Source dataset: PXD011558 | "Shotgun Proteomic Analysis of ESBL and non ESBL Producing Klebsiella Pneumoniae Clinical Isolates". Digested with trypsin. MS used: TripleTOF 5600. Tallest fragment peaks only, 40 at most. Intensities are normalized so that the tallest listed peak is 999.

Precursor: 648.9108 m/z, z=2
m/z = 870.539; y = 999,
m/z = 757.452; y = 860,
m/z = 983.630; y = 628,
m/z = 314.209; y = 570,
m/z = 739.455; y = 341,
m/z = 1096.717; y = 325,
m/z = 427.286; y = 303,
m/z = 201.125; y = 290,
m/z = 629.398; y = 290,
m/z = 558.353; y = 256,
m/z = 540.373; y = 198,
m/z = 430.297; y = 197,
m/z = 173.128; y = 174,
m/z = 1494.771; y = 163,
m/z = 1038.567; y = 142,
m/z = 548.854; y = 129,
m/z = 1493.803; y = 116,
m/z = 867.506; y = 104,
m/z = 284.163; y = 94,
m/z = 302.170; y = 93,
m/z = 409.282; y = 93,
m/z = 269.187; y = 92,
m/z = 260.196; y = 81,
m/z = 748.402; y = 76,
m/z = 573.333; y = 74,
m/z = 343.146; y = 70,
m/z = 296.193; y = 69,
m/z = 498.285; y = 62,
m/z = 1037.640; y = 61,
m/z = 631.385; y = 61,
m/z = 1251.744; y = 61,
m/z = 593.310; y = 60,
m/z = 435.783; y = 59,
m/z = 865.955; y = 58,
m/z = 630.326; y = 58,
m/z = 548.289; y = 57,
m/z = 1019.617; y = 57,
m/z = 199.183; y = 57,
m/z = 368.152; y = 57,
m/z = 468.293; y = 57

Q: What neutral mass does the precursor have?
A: 1295.807 Da, found by subtracting 1.00728 from the m/z and multiplying the difference by 2.

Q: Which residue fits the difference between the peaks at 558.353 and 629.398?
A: The spacing comes out at 71.045. That corresponds to alanine (A), residue mass 71.037.

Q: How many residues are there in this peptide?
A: 12 residues long.

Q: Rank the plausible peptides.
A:
* SLLLLQAQGLLK	0.99

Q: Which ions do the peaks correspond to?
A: 870.54 = y8 | 757.45 = y7 | 983.63 = y9 | 314.21 = b3 | 739.46 = b7 | 1096.72 = y10 | 427.29 = b4 | 201.13 = b2 | 629.40 = y6 | 558.35 = y5 | 540.37 = b5 | 430.30 = y4 | 173.13 = a2 | 548.85 = y10++ | 867.51 = b8 | 409.28 = b4-H2O | 260.20 = y2 | 296.19 = b3-H2O | 1037.64 = b10 | 435.78 = y8++ | 1019.62 = b10-H2O

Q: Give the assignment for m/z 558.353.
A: mz=558.353; ion=y5; description=the last 5 residues (QGLLK), charge 1+

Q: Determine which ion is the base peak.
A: The peak at m/z 870.539 is the ion y8, which here means the last 8 residues (LQAQGLLK), charge 1+.